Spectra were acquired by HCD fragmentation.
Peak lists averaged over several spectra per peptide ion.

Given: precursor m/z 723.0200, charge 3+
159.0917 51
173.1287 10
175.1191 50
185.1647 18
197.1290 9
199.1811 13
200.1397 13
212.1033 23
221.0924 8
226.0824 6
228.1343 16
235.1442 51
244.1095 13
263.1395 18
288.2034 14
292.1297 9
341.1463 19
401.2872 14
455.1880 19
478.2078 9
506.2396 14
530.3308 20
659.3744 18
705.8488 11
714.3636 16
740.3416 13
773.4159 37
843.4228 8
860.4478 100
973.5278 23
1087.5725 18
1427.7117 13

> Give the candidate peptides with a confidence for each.
VYWGYAPNENLSNEELIR
Assignment confidence: 0.99
Other candidates: none

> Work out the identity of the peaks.
159.0917 [imm(W)]; 175.1191 [y1]; 200.1397 [int(NL-CO)]; 212.1033 [int(PN)]; 221.0924 [int(GY)]; 228.1343 [int(NL)]; 235.1442 [a2]; 244.1095 [int(WG)]; 263.1395 [b2]; 288.2034 [y2]; 292.1297 [int(GYA)]; 341.1463 [int(PNE)]; 401.2872 [y3]; 455.1880 [int(PNEN)]; 478.2078 [int(WGYA)]; 506.2396 [b4]; 530.3308 [y4]; 659.3744 [y5]; 705.8488 [y12-NH3²⁺]; 714.3636 [y12²⁺]; 740.3416 [b6]; 773.4159 [y6]; 843.4228 [y7-NH3]; 860.4478 [y7]; 973.5278 [y8]; 1087.5725 [y9]; 1427.7117 [y12]

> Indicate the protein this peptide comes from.
Methionine synthase (metH, P13009), residues 1110 to 1127.

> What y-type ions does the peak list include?
y1, y2, y3, y4, y5, y6, y7, y8, y9 and y12.

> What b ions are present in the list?
b2, b4 and b6.